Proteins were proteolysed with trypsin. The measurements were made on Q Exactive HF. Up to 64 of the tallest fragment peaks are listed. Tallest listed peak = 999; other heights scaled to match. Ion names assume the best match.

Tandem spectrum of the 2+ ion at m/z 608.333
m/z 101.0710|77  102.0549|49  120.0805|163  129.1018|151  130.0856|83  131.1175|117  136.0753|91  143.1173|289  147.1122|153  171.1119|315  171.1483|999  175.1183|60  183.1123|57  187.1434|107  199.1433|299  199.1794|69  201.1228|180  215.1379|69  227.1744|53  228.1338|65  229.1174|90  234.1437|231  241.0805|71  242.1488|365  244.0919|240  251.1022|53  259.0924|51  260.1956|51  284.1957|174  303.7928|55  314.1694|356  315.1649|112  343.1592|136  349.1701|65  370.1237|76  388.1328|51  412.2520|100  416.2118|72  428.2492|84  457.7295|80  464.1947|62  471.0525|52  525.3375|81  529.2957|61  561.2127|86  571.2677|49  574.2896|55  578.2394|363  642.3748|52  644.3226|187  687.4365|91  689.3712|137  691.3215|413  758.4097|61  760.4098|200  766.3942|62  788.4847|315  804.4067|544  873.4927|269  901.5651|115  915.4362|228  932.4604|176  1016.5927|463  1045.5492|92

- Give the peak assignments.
  147.11 -> y1 +K, 234.14 -> y2 +S, 349.17 -> y3 +D, 464.19 -> y4 +D, 578.24 -> y5 +N, 691.32 -> y6 +I, 804.41 -> y7 +L, 932.46 -> y8 +Q, 1045.55 -> y9 +L, 171.11 -> b2 +GL, 284.20 -> b3 +L, 412.25 -> b4 +Q, 525.34 -> b5 +L, 129.10 -> y1-H2O, 130.09 -> y1-NH3, 561.21 -> y5-NH3, 915.44 -> y8-NH3, 457.73 -> y8-H2O²⁺, 143.12 -> a2, 343.16 -> IND internal, 101.07 -> imm. Q

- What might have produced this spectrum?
  GLLQLINDDSK (secure, 99%)

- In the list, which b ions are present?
  b2, b3, b4 and b5.

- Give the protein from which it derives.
  15-hydroxyprostaglandin dehydrogenase [NAD(+)] (LOC116289813, A0A6P8H836, Actinia tenebrosa), residues 211 to 221; the same sequence is also encoded elsewhere (other genes: 1).

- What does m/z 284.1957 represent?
  The ion b3 accounts for m/z 284.1957: the first 3 residues (GLL), charge 1+.